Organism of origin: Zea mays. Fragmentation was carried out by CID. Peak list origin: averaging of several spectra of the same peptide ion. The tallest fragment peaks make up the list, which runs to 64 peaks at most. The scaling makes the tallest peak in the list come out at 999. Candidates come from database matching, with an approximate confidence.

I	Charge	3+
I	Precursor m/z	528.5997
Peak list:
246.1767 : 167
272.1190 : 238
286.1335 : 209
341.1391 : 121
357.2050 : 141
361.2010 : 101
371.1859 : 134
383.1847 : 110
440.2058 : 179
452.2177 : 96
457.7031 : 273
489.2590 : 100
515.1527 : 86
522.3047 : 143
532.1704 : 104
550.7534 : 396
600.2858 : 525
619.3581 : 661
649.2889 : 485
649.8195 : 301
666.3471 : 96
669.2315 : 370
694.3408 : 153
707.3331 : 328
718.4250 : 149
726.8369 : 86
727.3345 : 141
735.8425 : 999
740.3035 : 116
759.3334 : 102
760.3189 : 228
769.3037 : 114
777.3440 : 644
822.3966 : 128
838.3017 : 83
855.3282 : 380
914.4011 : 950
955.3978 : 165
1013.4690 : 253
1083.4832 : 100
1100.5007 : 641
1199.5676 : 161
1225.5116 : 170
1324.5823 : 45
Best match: LGDVVSVHQC(+57.02)QDVK [99%]
Molecular formula: C66H110N20O23S; Calculated mass: 1582.7773 Da; Share of listed intensity explained: 69%; Order not fixed by the main ion series: V13-K14
Explained peaks: {"y2": 246.1767, "int GDV": 272.1190, "b3": 286.1335, "y3": 361.2010, "int GDVV": 371.1859, "int SVHQ": 452.2177, "y7²⁺": 457.7031, "y4": 489.2590, "int QC(+57.02)QD": 532.1704, "y9²⁺": 550.7534, "y10²⁺": 600.2858, "y5": 649.2889, "y11²⁺": 649.8195, "y12²⁺": 707.3331, "y13-H2O²⁺": 726.8369, "y13-NH3²⁺": 727.3345, "y13²⁺": 735.8425, "y6-H2O": 759.3334, "y6-NH3": 760.3189, "y6": 777.3440, "y7": 914.4011, "y8": 1013.4690, "y9": 1100.5007, "y10": 1199.5676}